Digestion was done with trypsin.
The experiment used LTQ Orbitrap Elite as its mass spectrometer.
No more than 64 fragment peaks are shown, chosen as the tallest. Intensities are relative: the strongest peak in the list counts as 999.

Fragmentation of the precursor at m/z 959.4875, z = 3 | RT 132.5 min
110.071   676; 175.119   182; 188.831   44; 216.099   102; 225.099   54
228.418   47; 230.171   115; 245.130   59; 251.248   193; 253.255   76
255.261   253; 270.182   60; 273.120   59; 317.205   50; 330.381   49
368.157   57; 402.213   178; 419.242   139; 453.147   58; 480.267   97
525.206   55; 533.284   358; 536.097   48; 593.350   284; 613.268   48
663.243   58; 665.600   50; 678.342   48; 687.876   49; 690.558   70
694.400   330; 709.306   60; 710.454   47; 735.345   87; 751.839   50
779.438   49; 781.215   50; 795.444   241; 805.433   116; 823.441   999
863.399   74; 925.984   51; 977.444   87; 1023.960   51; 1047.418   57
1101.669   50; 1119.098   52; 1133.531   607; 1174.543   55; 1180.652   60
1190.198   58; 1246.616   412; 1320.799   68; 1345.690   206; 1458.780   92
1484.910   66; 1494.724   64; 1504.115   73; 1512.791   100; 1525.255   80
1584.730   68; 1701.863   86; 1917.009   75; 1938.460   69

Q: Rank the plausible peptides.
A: [+229.1629]-SYITEHSQGDALVIGVNQSDNPFR (0.99)

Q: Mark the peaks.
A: 110.07 -> imm H, 175.12 -> y1, 216.10 -> internal SQ, 225.10 -> internal HS, 230.17 -> whole tag, 245.13 -> internal PF, 270.18 -> internal VIG, 273.12 -> internal SQG, 317.21 -> b1, 368.16 -> internal TEH, 402.21 -> y3-NH3, 419.24 -> y3, 480.27 -> b2, 533.28 -> y4, 593.35 -> b3, 694.40 -> b4, 735.35 -> y6, 795.44 -> a5, 805.43 -> b5-H2O, 823.44 -> b5, 863.40 -> y7, 977.44 -> y8, 1133.53 -> y10, 1246.62 -> y11, 1345.69 -> y12, 1458.78 -> y13, 1512.79 -> y14-NH3, 1701.86 -> y16

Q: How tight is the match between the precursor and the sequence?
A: The mass error is +3.6 ppm, as the calculated m/z is 959.4841.

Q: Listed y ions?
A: y1, y3, y4, y6, y7, y8, y10, y11, y12, y13 and y16.

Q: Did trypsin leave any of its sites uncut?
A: There are none.

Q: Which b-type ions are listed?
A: b1, b2, b3, b4 and b5.